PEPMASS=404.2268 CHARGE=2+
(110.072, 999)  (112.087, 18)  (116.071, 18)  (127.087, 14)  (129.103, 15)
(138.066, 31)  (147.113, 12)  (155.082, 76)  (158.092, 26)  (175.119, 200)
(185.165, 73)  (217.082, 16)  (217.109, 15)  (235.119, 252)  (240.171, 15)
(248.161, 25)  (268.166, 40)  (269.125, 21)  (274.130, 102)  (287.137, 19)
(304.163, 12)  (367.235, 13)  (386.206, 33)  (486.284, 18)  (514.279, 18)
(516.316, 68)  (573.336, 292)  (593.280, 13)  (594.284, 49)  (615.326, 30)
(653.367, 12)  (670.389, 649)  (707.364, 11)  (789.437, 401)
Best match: HPGIVER (prob. 99%)
Elemental formula: C35H58N12O10; Monoisotopic mass: 806.4399 Da; Precursor error: -1.0 ppm; Share of listed intensity explained: 80%; Bonds covered: 5 of 6; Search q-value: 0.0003; Organism: Bacillus subtilis; Neutral mass: 806.439 Da
Interpreted peaks:
(110.072, 999) [imm(H)]  (112.087, 18) [imm(R-NH3)]  (116.071, 18) [?]  (127.087, 14) [internal PG-CO]  (129.103, 15) [?]
(138.066, 31) [?]  (147.113, 12) [?]  (155.082, 76) [internal PG]  (158.092, 26) [y1-NH3]  (175.119, 200) [y1]
(185.165, 73) [?]  (217.082, 16) [?]  (217.109, 15) [b2-H2O]  (235.119, 252) [b2]  (240.171, 15) [?]
(248.161, 25) [?]  (268.166, 40) [internal PGI]  (269.125, 21) [?]  (274.130, 102) [b3-H2O]  (287.137, 19) [y2-NH3]
(304.163, 12) [y2]  (367.235, 13) [internal PGIV]  (386.206, 33) [y3-NH3]  (486.284, 18) [b5-H2O]  (514.279, 18) [?]
(516.316, 68) [y4]  (573.336, 292) [y5]  (593.280, 13) [?]  (594.284, 49) [?]  (615.326, 30) [b6-H2O]
(653.367, 12) [y6-NH3]  (670.389, 649) [y6]  (707.364, 11) [?]  (789.437, 401) [?]

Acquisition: Source species: Bacillus subtilis subsp. subtilis str. 168. Recorded for this sample: strain: 168. For digestion, trypsin was used. Instrument for these spectra: Q Exactive.